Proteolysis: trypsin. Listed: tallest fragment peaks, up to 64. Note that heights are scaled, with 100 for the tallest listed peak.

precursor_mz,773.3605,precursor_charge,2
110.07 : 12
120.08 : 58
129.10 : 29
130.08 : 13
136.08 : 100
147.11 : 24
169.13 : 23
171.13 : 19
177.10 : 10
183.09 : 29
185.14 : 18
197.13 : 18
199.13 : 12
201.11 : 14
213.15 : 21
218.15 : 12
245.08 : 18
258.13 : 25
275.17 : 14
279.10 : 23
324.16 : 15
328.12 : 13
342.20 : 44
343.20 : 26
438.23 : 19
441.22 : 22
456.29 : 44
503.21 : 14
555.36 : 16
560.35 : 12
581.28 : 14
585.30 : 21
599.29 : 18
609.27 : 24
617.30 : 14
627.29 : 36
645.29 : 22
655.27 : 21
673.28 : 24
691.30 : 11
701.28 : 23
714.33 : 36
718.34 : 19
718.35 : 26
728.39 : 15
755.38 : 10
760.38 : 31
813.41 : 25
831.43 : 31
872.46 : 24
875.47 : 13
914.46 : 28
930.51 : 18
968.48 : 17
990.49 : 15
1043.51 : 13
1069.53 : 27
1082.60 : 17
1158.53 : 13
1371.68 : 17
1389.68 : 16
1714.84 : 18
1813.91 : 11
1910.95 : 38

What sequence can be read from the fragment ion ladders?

The precursor appears at m/z 773.3605 with charge 2+; its neutral mass is 1544.706 Da.

The y series goes from the C-terminus, and its starting value is water plus a proton (19.018):
y1 147.11: +128.09 = K
y2 275.17: +128.06 = Q
y3 438.23: +163.06 = Y
y4 585.30: +147.07 = F
y5 714.33: +129.03 = E
y6 813.41: +99.08 = V
y7 914.46: +101.05 = T
y8 1043.51: +129.05 = E
y9 1158.53: +115.02 = D
End of the y ladder to MH+: 387.18 = an unassigned stretch

The steps fix [387.18]DETVEFYQK, where a mass stands for residues that they leave open.

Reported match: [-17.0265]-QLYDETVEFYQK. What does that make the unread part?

387.18 = [-17.0265]-QLY (calculated 387.179)
Peptide mass: 1544.703 Da (calculated).

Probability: 99%
Peak assignments: 120.08 (immonium F); 136.08 (immonium Y); 147.11 (y1); 197.13 (a2); 275.17 (y2); 438.23 (y3); 503.21 (b4); 585.30 (y4); 714.33 (y5); 813.41 (y6); 914.46 (y7); 1043.51 (y8); 1158.53 (y9)
Probably mixed in: TPVDPHAIVPSNTDFAFSLYK/3 at m/z 773.73, with 718.35 (b7); 875.47 (y7); 930.51 (b9); 990.49 (y8)